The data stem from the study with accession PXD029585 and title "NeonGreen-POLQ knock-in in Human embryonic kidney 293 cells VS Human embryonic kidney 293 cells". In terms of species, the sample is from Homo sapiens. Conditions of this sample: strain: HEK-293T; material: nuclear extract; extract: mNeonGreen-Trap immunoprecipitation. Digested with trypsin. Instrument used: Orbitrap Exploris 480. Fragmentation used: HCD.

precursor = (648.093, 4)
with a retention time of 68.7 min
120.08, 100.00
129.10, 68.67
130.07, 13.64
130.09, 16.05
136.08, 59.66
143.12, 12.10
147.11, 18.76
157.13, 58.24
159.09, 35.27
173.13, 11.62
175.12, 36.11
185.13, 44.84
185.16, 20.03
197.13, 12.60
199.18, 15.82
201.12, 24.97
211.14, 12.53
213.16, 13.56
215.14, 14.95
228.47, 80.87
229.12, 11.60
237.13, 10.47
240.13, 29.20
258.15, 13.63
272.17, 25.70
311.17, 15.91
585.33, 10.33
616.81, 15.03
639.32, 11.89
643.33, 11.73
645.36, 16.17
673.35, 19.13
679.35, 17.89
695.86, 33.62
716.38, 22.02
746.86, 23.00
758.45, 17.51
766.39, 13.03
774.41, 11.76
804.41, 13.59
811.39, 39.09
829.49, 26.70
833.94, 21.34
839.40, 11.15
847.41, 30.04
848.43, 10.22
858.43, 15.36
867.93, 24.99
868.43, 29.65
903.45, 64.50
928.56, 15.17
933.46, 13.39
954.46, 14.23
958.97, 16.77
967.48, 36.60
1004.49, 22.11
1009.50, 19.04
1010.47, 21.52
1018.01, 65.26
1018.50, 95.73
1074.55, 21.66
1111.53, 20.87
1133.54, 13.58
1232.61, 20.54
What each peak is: y(1) = 147.11; y(12)++ = 746.86; y(13)++ = 811.39; y(14)++ = 867.93; y(15)++ = 903.45; y(16)++ = 967.48; y(17)++ = 1018.01; y(18)++ = 1074.55; b(2) = 185.13; y(1)-H2O = 129.10; y(1)-NH3 = 130.09; y(2)-H2O = 258.15; y(16)-NH3++ = 958.97; y(17)-NH3++ = 1009.50; b(4)-H2O = 311.17; a(2) = 157.13; immonium F = 120.08; y(14)++ isotope = 868.43; y(17)++ isotope = 1018.50
Shortlist: {"LAGSLLTQALESHAEGFRERFEK": "probable, 90%"}
Modifications: none
Molecular formula: C114H181N33O36
Calculated monoisotopic mass: 2588.3347 Da
Bonds covered: 9 of 22
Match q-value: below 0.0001
Taxon: Homo sapiens
Precursor neutral mass: 2588.343 Da